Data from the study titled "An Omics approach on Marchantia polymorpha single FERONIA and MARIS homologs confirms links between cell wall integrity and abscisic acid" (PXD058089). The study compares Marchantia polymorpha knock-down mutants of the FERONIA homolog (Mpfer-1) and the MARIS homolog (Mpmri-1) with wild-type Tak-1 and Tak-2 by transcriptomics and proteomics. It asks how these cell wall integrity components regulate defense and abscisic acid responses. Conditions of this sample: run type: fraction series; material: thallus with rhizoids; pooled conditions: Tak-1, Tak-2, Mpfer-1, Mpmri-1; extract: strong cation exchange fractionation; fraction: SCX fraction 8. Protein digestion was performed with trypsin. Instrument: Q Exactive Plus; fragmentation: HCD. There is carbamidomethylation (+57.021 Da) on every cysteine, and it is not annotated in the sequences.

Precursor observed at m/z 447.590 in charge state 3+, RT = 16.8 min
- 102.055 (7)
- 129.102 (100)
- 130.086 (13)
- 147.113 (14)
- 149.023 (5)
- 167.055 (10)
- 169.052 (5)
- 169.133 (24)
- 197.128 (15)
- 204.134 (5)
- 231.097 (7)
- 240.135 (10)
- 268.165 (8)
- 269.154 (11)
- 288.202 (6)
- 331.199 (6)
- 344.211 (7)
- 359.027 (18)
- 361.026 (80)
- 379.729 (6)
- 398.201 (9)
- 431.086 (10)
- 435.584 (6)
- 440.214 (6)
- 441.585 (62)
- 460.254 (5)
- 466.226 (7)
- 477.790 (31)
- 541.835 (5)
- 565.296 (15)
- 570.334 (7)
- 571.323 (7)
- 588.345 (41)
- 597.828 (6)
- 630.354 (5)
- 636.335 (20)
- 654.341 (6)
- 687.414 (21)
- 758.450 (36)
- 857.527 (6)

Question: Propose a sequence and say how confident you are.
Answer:
1) EEKPVAVTRPSK: 99%

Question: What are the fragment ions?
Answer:
147.11 y_1
331.20 y_3
588.35 y_5
687.41 y_6
344.21 y_6^2
758.45 y_7
379.73 y_7^2
857.53 y_8
477.79 y_9^2
541.84 y_10^2
654.34 b_6
597.83 b_11^2
129.10 y_1-18
130.09 y_1-17
570.33 y_5-18
571.32 y_5-17
466.23 b_4-18
565.30 b_5-18
636.34 b_6-18
102.06 a_1
231.10 a_2
441.59 parent-18^3
169.13 int PV-28
197.13 int PV
268.17 int PVA

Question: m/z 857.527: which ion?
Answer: The peak at m/z 857.527 belongs to y_8, i.e. the last 8 residues (VAVTRPSK), charge 1+.

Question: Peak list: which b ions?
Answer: b6 and b11.

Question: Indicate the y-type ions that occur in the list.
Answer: y1, y3, y5, y6, y7, y8, y9 and y10.

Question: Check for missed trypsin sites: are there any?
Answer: Missed sites: 0.